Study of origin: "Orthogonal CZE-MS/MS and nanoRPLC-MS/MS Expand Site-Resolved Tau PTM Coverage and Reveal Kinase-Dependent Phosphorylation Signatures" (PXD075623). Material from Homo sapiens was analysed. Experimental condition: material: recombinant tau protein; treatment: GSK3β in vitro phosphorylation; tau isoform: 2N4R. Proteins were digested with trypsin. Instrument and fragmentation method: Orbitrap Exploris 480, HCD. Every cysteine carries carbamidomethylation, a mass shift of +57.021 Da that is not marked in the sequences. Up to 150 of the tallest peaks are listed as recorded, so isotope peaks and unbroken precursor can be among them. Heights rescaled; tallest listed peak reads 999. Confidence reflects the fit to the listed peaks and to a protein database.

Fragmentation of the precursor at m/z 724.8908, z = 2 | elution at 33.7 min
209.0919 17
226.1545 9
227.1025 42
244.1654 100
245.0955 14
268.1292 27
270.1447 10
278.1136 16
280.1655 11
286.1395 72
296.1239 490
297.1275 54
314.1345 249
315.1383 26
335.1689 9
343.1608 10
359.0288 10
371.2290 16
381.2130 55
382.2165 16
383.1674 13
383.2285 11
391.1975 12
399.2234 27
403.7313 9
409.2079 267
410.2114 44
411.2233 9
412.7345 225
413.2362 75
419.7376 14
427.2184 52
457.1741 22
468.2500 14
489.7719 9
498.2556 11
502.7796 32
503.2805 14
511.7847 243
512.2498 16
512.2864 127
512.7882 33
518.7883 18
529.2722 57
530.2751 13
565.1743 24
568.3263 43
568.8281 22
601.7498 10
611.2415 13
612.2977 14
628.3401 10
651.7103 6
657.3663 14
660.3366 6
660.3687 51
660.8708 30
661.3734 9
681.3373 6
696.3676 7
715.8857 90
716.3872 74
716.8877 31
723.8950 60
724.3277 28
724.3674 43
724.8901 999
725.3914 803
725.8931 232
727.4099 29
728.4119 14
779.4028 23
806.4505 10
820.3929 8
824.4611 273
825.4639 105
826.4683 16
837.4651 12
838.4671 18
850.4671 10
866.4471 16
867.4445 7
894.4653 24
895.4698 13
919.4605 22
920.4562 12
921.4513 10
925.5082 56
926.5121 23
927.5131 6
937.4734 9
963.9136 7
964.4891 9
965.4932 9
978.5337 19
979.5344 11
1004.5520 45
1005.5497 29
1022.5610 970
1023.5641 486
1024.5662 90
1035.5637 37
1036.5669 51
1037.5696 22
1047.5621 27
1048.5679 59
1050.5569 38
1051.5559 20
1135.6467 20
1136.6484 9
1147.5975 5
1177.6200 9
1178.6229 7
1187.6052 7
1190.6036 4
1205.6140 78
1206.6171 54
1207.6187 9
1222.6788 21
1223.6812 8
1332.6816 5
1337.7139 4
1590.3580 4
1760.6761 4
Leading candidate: [Formyl]-TPSLPTPPTREPK
Probability correct: 0.75
Alternative assignments: T[Formyl]PSLPTPPTREPK (0.10)
The fragments leave the site open.
Protein: Microtubule-associated protein tau (MAPT, P10636)
Location: 529-541
Peak labels under the best match:
- b2-H2O, 209.09
- y2-H2O, 226.15
- b2, 227.10
- y2, 244.17
- a3, 286.14
- b3-H2O, 296.12
- b3-H2O isotope, 297.13
- b3, 314.13
- b3 isotope, 315.14
- a4, 399.22
- y7-H2O++, 403.73
- b4-H2O, 409.21
- b4-H2O isotope, 410.21
- y7++, 412.73
- y7++ isotope, 413.24
- b4, 427.22
- y9-H2O++, 502.78
- y9-H2O++ isotope, 503.28
- y9++, 511.78
- y9++ isotope, 512.29
- y9++ 2nd isotope, 512.79
- y10++, 568.33
- y10++ isotope, 568.83
- y12++, 660.37
- y12++ isotope, 660.87
- y12++ 2nd isotope, 661.37
- parent-H2O++, 715.89
- parent-H2O++ isotope, 716.39
- parent-H2O++ 2nd isotope, 716.89
- parent++, 724.89
- parent++ isotope, 725.39
- parent++ 2nd isotope, 725.89
- y6, 727.41
- y6 isotope, 728.41
- y7-H2O, 806.45
- y7, 824.46
- y7 isotope, 825.46
- y7 2nd isotope, 826.47
- y8, 925.51
- y8 isotope, 926.51
- y8 2nd isotope, 927.51
- y9-H2O, 1004.55
- y9-H2O isotope, 1005.55
- y9, 1022.56
- y9 isotope, 1023.56
- y9 2nd isotope, 1024.57
- y10, 1135.65
- y10 isotope, 1136.65
- a11, 1177.62
- a11 isotope, 1178.62
- b11-H2O, 1187.61
- b11, 1205.61
- b11 isotope, 1206.62
- b11 2nd isotope, 1207.62
- y11, 1222.68
- y11 isotope, 1223.68